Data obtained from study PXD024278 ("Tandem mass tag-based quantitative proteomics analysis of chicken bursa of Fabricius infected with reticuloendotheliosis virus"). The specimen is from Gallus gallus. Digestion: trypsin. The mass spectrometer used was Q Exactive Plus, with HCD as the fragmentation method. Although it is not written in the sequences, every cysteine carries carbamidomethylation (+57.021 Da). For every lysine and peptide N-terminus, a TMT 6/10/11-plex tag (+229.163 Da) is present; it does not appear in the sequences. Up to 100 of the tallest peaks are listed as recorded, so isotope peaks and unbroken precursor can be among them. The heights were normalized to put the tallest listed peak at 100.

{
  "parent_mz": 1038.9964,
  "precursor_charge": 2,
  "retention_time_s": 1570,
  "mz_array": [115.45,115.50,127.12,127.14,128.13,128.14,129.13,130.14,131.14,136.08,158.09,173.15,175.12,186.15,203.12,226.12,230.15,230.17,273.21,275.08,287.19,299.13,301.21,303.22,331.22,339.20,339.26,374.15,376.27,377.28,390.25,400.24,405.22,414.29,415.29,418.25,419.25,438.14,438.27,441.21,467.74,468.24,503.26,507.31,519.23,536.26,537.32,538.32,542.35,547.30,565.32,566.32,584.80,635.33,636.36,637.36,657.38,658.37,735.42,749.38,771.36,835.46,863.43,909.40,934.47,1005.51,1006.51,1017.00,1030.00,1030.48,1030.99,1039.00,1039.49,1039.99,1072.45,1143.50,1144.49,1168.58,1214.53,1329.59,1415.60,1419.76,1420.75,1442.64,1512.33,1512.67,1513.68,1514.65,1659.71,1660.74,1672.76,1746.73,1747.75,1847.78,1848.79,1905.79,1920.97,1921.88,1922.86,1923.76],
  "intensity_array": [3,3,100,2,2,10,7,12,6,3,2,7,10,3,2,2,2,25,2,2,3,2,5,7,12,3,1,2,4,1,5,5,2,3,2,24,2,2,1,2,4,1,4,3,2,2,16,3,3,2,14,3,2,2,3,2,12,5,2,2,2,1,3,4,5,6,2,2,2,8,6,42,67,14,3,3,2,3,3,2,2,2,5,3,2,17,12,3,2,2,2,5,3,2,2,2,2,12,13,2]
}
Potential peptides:
1) TSFPSNAAYCNVMMVR: confident, 99%
Modifications: only the fixed ones | Matched intensity: 58% | Bonds covered: 13 of 15 | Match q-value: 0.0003 | From protein: Ribonuclease homolog (P30374)
Fragment annotation:
y1 175.12
y3 405.22
y4 536.26
y5 635.33
y6 749.38
y7 909.40
y8 1072.45
y9 1143.50
y10 1214.53
y12 1415.60
y13 1512.67
y14 1659.71
y15 1746.73
b1 331.22
b2 418.25
b3 565.32
b6 863.43
b7 934.47
b8 1005.51
b9 1168.58
b11 1442.64
b13 1672.76
y1-NH3 158.09
y4-NH3 519.23
b2-H2O 400.24
b3-H2O 547.30
a1 303.22
a2 390.25
a3 537.32
parent-H2O^2 1030.00
parent-NH3^2 1030.48
int. CN 275.08
int. PSN 299.13
int. CNV 374.15
int. YCN 438.14
imm Y 136.08
whole tag 230.17
tag reporter 127.12
tag reporter 127.14
tag reporter 128.13
tag reporter 128.14
tag reporter 129.13
tag reporter 130.14
tag reporter 131.14
b2+i 419.25
b3+i 566.32
b8+i 1006.51
parent-NH3^2+i 1030.99
y13+i 1513.68